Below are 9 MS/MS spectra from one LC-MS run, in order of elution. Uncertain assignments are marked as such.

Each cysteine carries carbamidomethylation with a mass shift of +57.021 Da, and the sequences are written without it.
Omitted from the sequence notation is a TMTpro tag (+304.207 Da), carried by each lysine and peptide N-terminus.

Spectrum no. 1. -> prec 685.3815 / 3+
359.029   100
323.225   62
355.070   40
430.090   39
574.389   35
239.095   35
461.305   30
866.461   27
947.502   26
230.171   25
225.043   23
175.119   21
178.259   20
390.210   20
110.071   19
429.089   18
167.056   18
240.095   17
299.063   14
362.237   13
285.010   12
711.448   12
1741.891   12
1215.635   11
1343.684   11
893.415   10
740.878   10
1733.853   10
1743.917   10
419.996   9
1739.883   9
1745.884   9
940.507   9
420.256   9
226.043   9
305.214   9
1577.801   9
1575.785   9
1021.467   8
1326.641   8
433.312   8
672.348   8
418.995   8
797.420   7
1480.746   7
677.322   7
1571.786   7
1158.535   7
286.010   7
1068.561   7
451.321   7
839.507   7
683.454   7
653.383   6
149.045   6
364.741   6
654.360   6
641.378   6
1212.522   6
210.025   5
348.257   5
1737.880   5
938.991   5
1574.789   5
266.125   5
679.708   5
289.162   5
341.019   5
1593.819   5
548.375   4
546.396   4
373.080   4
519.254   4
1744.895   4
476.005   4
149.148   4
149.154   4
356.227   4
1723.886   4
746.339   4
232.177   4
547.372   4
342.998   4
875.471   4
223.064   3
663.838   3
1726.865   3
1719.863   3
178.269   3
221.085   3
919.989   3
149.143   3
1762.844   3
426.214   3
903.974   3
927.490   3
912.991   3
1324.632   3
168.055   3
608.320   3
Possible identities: not identified

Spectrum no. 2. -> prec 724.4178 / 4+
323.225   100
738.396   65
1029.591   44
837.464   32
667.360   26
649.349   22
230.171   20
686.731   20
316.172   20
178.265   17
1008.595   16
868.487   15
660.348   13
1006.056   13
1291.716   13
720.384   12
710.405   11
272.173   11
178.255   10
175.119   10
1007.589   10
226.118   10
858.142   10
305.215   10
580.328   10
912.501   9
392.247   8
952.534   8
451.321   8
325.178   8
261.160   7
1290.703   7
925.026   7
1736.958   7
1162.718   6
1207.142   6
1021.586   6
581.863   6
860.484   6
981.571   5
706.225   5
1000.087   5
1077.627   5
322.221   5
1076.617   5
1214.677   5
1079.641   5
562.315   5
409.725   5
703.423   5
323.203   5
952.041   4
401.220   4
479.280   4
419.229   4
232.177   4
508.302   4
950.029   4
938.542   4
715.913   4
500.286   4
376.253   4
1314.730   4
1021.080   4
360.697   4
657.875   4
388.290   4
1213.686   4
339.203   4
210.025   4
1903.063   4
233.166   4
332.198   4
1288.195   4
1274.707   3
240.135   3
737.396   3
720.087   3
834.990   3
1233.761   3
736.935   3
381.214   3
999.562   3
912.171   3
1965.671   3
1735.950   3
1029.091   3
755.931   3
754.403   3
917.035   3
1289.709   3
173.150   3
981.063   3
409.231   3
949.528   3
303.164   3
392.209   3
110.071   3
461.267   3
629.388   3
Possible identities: no reliable match

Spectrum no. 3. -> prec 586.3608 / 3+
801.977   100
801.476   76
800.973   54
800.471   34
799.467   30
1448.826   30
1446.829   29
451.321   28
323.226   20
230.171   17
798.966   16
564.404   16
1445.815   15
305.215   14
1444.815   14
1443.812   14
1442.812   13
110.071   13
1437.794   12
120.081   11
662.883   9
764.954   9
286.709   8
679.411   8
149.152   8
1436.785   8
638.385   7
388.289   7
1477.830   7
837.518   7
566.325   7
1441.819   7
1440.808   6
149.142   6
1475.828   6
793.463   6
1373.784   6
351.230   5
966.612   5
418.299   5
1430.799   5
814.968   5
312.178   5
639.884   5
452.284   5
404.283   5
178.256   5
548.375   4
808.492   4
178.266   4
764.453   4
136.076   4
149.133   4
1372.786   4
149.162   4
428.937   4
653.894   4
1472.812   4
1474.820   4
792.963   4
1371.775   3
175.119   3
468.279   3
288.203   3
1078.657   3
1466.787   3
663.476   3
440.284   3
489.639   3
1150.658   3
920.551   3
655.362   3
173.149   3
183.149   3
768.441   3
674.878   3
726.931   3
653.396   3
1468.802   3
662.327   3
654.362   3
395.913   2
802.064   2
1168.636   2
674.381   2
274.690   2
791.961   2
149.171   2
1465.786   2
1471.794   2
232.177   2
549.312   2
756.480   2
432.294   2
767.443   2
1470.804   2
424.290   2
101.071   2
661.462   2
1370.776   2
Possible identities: none found

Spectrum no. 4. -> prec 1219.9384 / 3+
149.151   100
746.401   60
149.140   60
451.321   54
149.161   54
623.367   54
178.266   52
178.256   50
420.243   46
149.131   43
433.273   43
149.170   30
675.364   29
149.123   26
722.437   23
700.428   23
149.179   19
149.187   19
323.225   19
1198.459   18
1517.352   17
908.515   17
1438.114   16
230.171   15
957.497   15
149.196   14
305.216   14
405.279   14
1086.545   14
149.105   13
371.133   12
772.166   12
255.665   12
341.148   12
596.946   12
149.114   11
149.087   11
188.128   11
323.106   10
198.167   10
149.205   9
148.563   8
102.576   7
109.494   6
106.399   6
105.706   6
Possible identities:
* DPSAAPNEGFCSAGVQTEAGVADLTWVGDK (prob. 90%)
Protein match: Methylosome protein WDR77 (Wdr77, Q99J09)
Interpreted peaks: 746.40: b5, 451.32: y1, 623.37: y3, 420.24: b1, 675.36: b4, 722.44: y4, 908.52: y5, 957.50: b7, 305.22: whole tag, 1086.55: b8, 341.15: int. PNE

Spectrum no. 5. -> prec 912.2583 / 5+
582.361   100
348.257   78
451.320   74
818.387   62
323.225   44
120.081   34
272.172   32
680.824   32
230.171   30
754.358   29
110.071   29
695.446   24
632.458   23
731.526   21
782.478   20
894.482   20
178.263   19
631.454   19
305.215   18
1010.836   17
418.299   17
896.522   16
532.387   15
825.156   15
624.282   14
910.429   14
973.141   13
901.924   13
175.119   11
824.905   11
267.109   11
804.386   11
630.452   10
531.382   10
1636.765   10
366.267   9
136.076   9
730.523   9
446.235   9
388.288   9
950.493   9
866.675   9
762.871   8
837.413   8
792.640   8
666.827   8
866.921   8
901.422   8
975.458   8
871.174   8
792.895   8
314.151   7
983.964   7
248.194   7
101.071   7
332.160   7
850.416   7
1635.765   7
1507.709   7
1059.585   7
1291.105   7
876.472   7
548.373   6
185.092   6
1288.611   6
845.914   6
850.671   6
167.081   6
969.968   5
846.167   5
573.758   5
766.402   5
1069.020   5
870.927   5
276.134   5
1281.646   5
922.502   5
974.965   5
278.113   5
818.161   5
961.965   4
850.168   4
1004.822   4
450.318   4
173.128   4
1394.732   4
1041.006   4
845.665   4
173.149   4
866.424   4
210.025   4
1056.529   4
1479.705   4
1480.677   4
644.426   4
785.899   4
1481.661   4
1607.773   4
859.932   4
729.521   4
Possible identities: none found

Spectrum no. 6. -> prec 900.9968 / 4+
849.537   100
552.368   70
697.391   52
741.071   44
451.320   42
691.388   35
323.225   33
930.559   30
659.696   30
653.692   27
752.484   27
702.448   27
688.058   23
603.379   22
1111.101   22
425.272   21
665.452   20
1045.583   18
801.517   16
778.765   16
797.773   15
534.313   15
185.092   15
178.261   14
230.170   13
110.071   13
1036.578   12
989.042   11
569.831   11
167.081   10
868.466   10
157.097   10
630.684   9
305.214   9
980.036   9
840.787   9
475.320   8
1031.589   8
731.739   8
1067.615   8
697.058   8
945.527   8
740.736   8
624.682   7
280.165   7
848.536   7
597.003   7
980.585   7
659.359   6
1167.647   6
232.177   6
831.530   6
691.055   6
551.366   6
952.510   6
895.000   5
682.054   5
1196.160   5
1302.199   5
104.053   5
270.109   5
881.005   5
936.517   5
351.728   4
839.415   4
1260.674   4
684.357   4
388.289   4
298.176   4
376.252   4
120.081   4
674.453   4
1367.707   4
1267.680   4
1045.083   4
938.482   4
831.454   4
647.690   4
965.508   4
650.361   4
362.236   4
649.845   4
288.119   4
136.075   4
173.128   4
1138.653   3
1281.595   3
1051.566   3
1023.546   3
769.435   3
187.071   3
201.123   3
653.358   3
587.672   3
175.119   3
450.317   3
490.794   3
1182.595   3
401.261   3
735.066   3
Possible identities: no reliable match

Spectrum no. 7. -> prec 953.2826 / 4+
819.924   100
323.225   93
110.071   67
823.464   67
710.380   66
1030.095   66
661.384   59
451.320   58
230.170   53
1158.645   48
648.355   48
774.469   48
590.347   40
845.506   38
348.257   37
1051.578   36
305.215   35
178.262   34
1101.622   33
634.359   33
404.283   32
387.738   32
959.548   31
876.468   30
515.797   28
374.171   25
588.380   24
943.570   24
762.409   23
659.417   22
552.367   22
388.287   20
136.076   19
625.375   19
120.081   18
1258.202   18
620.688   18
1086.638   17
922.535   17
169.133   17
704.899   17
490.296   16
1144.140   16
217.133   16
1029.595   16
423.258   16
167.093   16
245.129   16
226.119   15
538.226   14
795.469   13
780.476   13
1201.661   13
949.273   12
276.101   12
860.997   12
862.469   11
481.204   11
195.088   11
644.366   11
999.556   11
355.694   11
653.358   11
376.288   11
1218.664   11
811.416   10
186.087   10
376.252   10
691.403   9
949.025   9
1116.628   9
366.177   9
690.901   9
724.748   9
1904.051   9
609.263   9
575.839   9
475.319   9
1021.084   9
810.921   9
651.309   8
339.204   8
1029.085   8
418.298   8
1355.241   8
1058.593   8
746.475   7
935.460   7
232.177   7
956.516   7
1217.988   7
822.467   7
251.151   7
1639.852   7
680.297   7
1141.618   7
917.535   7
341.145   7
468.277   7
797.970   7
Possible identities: unassigned

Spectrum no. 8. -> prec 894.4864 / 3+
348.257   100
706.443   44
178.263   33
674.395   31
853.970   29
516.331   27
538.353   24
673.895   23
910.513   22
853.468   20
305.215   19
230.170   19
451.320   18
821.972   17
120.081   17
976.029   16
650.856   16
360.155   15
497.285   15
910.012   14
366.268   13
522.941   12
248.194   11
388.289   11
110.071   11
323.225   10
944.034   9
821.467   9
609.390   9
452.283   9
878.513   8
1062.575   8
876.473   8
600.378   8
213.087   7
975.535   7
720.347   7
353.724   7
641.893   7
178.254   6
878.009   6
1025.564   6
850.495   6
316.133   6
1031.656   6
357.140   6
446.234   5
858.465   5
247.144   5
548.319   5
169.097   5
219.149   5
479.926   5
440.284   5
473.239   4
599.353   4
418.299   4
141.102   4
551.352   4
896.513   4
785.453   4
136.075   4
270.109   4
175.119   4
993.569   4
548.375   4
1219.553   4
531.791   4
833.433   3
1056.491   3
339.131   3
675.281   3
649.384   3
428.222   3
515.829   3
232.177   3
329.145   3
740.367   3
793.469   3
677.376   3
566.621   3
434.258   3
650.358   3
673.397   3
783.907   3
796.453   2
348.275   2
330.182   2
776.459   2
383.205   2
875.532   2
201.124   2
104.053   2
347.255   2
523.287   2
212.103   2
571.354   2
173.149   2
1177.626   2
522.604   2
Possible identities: unknown
Seems to contain ions of: FFKPAM[+15.9949]PFDLMVFVTNPDGSPASK (4+, m/z 893.73): 451.32: y1, 538.35: y2, 599.35: b2, 609.39: y3, 706.44: y4, 793.47: y5, 850.50: y6, 1031.66: b3, 1062.58: y8

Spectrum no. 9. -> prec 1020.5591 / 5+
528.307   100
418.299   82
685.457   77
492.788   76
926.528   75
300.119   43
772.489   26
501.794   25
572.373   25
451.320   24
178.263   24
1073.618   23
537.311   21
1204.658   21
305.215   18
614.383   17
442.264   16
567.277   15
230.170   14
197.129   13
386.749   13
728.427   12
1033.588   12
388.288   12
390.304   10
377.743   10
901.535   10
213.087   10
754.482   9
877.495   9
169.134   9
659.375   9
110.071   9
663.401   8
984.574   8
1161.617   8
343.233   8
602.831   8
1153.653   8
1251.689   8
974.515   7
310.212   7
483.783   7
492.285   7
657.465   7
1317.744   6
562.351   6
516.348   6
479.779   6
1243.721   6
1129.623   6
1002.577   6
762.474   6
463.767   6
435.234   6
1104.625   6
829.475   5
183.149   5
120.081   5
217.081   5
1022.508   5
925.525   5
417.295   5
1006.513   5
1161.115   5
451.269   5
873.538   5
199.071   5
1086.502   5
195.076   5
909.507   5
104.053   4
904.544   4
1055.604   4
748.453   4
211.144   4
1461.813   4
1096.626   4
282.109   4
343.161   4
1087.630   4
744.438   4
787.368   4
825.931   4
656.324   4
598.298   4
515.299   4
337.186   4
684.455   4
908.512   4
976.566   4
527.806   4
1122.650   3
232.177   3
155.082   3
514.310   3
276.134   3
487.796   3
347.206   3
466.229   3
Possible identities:
* LPGISETAMIFAGVDVTKEPIPVLPTVHYNM[+15.9949]GGIPTNYK (prob. 90%)
Protein match: Succinate dehydrogenase [ubiquinone] flavoprotein subunit, mitochondrial (Sdha, Q8K2B3)
Interpreted peaks: 418.30: b1, 685.46: b4, 926.53: y5, 772.49: b5, 572.37: b3, 451.32: y1, 1073.62: b8, 1204.66: b9, 305.22: whole tag, 614.38: y2, 197.13: int. PV, 728.43: y3, 390.30: a1, 901.54: b6, 754.48: b5-H2O, 169.13: int. PV-CO, 110.07: H immonium, 663.40: int. TKE, 984.57: b7-H2O, 1161.62: y18²⁺ isotope, 1153.65: y8, 974.52: y15-CH4SO²⁺, 310.21: int. IPV, 657.47: a4, 1317.74: b10, 562.35: int. KE, 1002.58: b7, 762.47: int. VTKE, 463.77: y5²⁺, 435.23: int. PTVH, 829.48: y4, 183.15: int. PI-CO, 120.08: F immonium, 217.08: int. SE, 1006.51: y15²⁺, 1161.12: y18²⁺, 873.54: a6, 199.07: int. SE-H2O, 909.51: y5-NH3, 104.05: M immonium, 1055.60: b8-H2O, 748.45: int. DVTK, 211.14: int. PI, 1096.63: y7, 343.16: int. AGVD, 598.30: int. PTVHY, 908.51: y5-H2O, 155.08: int. PG, 276.13: int. FAG

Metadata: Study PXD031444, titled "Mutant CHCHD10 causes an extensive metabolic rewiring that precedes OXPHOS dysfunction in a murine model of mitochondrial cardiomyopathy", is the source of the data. Sample origin: Mus musculus. Recorded for this sample: material: heart. Enzyme: trypsin. Measured on Orbitrap Fusion Lumos (HCD).